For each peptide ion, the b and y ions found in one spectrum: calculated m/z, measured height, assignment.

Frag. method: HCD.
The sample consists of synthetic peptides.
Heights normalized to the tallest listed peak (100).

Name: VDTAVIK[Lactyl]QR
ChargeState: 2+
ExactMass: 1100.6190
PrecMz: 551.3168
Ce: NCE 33
mz: [175.119, 215.103, 303.178, 316.150, 387.187, 503.294, 616.378, 715.446, 786.483, 887.531, 1002.558]
I: [100, 18, 11, 12, 5, 34, 65, 45, 27, 27, 15]
label: ["y1", "b2", "y2", "b3", "b4", "y3", "y4", "y5", "y6", "y7", "y8"]

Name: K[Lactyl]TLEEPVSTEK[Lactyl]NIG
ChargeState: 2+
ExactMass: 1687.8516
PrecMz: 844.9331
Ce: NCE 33
mz: [189.123, 302.171, 415.255, 544.298, 673.340, 869.461, 956.494, 1016.526]
I: [23, 76, 46, 58, 100, 65, 34, 24]
label: ["y2", "b2", "b3", "b4", "b5", "b7", "b8", "y9"]

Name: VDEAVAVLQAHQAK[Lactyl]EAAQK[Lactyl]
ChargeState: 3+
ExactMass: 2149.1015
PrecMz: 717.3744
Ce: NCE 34
mz: [110.071, 215.103, 344.145, 415.182, 577.794, 585.288, 613.312, 618.309, 677.341, 733.884, 783.418, 797.440, 818.425, 818.936, 868.471, 889.463, 903.989, 968.510, 1017.521, 1026.024, 1154.580, 1225.617, 1353.676, 1466.760]
I: [50, 100, 45, 68, 24, 8, 9, 24, 15, 42, 49, 74, 13, 78, 51, 39, 19, 28, 26, 21, 47, 34, 16, 19]
label: ["y1++", "b2", "b3", "b4", "y9++", "b6", "y10++", "y5", "y11++", "y12++", "y13++", "b8", "y6", "y14++", "y15++", "y7", "y16++", "y17++", "y8", "y18++", "y9", "y10", "y11", "y12"]

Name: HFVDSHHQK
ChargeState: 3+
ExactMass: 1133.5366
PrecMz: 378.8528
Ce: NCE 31
mz: [147.113, 206.619, 250.119, 275.148, 285.135, 318.664, 362.164, 376.178, 384.203, 412.230, 425.712, 430.694, 494.723, 499.230, 586.262, 636.321, 723.321, 751.348, 850.417, 860.380]
I: [48, 3, 2, 18, 57, 70, 21, 5, 19, 57, 20, 11, 15, 100, 7, 10, 27, 40, 1, 1]
label: ["y1", "y3++", "b4++", "y4++", "b2", "y5++", "b6++", "y6++", "b3", "y3", "y7++", "b7++", "b8++", "b4", "b5", "y5", "b6", "y6", "y7", "b7"]

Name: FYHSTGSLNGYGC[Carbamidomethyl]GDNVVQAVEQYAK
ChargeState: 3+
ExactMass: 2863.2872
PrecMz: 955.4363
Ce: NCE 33
mz: [147.113, 218.150, 381.213, 448.198, 509.272, 638.314, 693.299, 737.383, 780.331, 808.420, 893.415, 1007.458, 1035.547, 1064.463, 1064.480, 1227.543, 1248.658, 1277.585, 1284.564]
I: [35, 11, 29, 26, 20, 53, 10, 27, 26, 64, 13, 24, 100, 31, 31, 21, 15, 12, 14]
label: ["y1", "y2", "y3", "b3", "y4", "y5", "b6", "y6", "b7", "y7", "b8", "b9", "y9", "b20++", "b10", "b11", "y11", "y24++", "b12"]

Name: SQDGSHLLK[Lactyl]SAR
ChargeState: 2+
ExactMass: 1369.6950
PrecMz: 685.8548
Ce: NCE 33
mz: [175.119, 216.098, 246.156, 331.125, 333.188, 363.164, 380.240, 388.146, 448.769, 475.178, 492.285, 520.796, 533.304, 578.309, 612.237, 642.339, 646.388, 725.321, 759.472, 838.405, 896.531, 983.563, 1038.521, 1040.585, 1155.612]
I: [33, 44, 6, 13, 39, 28, 3, 4, 43, 3, 17, 46, 58, 30, 21, 7, 98, 24, 100, 14, 57, 22, 10, 51, 97]
label: ["y1", "b2", "y2", "b3", "y3", "b7++", "y6++", "b4", "y7++", "b5", "y8++", "y9++", "y4", "y10++", "b6", "y11++", "y5", "b7", "y6", "b8", "y7", "y8", "b9", "y9", "y10"]

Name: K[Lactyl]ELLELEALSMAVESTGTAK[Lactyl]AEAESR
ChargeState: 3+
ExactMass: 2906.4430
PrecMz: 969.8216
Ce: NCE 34
mz: [175.119, 262.151, 330.166, 391.194, 443.250, 462.231, 464.255, 499.774, 556.316, 591.273, 599.832, 662.310, 685.377, 700.871, 798.461, 862.427, 927.503, 933.464, 998.540, 1034.511, 1091.533, 1111.625, 1192.580, 1198.656, 1279.612, 1400.734, 1408.655, 1507.724, 1578.761]
I: [30, 38, 28, 17, 41, 33, 9, 19, 12, 32, 26, 58, 22, 10, 21, 50, 25, 41, 53, 31, 100, 17, 33, 13, 60, 5, 47, 20, 8]
label: ["y1", "y2", "b2", "y3", "b3", "y4", "b7++", "b8++", "b9++", "y5", "b10++", "y6", "b5", "b12++", "b6", "y7", "b7", "y8", "b8", "y9", "y10", "b9", "y11", "b10", "y12", "b12", "y13", "y14", "y15"]

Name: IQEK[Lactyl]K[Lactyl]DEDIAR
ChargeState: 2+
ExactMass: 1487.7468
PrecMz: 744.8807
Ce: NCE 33
mz: [175.119, 242.150, 246.156, 359.240, 371.193, 474.267, 559.788, 571.309, 603.310, 688.339, 718.337, 918.453, 1118.569, 1130.521, 1247.611, 1375.670]
I: [67, 39, 19, 25, 14, 15, 11, 4, 25, 3, 60, 61, 40, 2, 100, 5]
label: ["y1", "b2", "y2", "y3", "b3", "y4", "y8++", "b4", "y5", "y10++", "y6", "y7", "y8", "b8", "y9", "y10"]

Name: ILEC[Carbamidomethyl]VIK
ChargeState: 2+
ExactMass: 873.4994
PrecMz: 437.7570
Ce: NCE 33
mz: [147.113, 227.175, 260.197, 359.265, 516.249, 519.296, 615.317, 648.339, 761.423]
I: [47, 21, 47, 15, 4, 33, 5, 100, 96]
label: ["y1", "b2", "y2", "y3", "b4", "y4", "b5", "y5", "y6"]

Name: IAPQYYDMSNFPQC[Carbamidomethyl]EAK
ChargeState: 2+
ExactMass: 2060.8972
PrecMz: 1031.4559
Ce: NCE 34
mz: [147.113, 185.128, 218.150, 347.193, 507.223, 732.334, 879.403, 993.446, 1080.478, 1211.518, 1326.545, 1489.609, 1652.672]
I: [12, 4, 12, 6, 25, 100, 24, 14, 22, 13, 20, 19, 14]
label: ["y1", "b2", "y2", "y3", "y4", "y6", "y7", "y8", "y9", "y10", "y11", "y12", "y13"]

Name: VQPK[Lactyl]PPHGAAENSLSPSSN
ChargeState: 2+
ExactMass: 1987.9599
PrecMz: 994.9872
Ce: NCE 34
mz: [133.061, 220.093, 228.134, 307.125, 404.178, 491.210, 1270.566, 1464.671, 1585.797]
I: [13, 21, 25, 16, 100, 34, 10, 25, 14]
label: ["y1", "y2", "b2", "y3", "y4", "y5", "y13", "y15", "b15"]